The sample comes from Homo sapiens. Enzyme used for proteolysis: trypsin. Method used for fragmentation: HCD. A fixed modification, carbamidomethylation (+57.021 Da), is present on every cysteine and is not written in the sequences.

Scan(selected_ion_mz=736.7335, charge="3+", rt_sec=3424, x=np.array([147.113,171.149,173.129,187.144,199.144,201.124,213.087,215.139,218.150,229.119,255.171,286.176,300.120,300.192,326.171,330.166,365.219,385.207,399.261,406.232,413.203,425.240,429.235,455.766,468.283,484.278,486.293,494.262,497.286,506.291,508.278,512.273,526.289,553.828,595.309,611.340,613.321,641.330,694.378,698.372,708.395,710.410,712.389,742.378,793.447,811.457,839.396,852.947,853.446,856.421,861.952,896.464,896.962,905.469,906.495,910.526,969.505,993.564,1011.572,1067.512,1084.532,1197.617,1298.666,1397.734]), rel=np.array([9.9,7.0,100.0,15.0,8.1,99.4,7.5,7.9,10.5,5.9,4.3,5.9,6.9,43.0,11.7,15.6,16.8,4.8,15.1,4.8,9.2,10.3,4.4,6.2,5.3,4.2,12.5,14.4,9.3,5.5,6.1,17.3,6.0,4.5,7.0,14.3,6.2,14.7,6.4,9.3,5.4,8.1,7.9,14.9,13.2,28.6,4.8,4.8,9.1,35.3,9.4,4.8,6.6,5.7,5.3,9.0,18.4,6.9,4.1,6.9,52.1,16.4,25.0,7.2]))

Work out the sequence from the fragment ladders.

The 3+ precursor at m/z 736.7335 corresponds to a neutral mass of 2207.179 Da.

y series | from C-terminus | start H2O + H+ (19.018):
y1 147.113: +128.095 = K
y2 218.150: +71.037 = A
y3 365.219: +147.069 = F
y4 494.262: +129.043 = E
y5 641.330: +147.068 = F
y6 742.378: +101.048 = T
y7 856.421: +114.043 = N
y8 969.505: +113.084 = L/I
y9 1084.532: +115.027 = D
y10 1197.617: +113.085 = L/I
y11 1298.666: +101.049 = T
y12 1397.734: +99.068 = V
MH+ exceeds the last y ion by 810.45, corresponding to a gap (residues unknown)

The b ions, taken from the N-terminus, build up from a proton (1.007):
b2 201.124: +200.117 = a gap, perhaps L/I + S, or T + V
b3 300.192: +99.068 = V
b4 399.261: +99.069 = V
b5 486.293: +87.032 = S
b7 698.372: +212.079 = a gap, perhaps D + P
b8 811.457: +113.085 = L/I
b9 910.526: +99.069 = V
b10 1011.572: +101.046 = T

Result: {200.117}VVS{212.079}LVTLDLNTFEFAK, incomplete where a mass is shown. Read L as L or I.

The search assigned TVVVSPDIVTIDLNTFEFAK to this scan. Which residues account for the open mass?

TV accounts for the 200.117 gap (calc. 200.116).
PD accounts for the 212.079 gap (calc. 212.080).
Peptide mass: 2207.173 Da (calculated).

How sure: 0.99
What each peak is: y(1) = 147.113 | y(2) = 218.150 | y(3) = 365.219 | y(4) = 494.262 | y(5) = 641.330 | y(6) = 742.378 | y(7) = 856.421 | y(8) = 969.505 | y(9) = 1084.532 | y(10) = 1197.617 | y(11) = 1298.666 | y(12) = 1397.734 | y(15)(2+) = 861.952 | y(16)(2+) = 905.469 | b(2) = 201.124 | b(3) = 300.192 | b(4) = 399.261 | b(5) = 486.293 | b(7) = 698.372 | b(8) = 811.457 | b(9) = 910.526 | b(10) = 1011.572 | y(7)-NH3 = 839.396 | y(9)-NH3 = 1067.512 | y(15)-H2O(2+) = 852.947 | y(15)-NH3(2+) = 853.446 | y(16)-H2O(2+) = 896.464 | y(16)-NH3(2+) = 896.962 | b(5)-H2O = 468.283 | b(8)-H2O = 793.447 | b(10)-H2O = 993.564 | a(2) = 173.129 | int. VV-CO = 171.149 | int. TI-CO = 187.144 | int. VV = 199.144 | int. PD = 213.087 | int. TI = 215.139 | int. DI = 229.119 | int. VVS = 286.176 | int. SPD = 300.120 | int. PDI = 326.171 | int. TID = 330.166 | int. SPDI = 413.203 | int. PDIV = 425.240 | int. DIVT = 429.235 | int. PDIVT = 526.289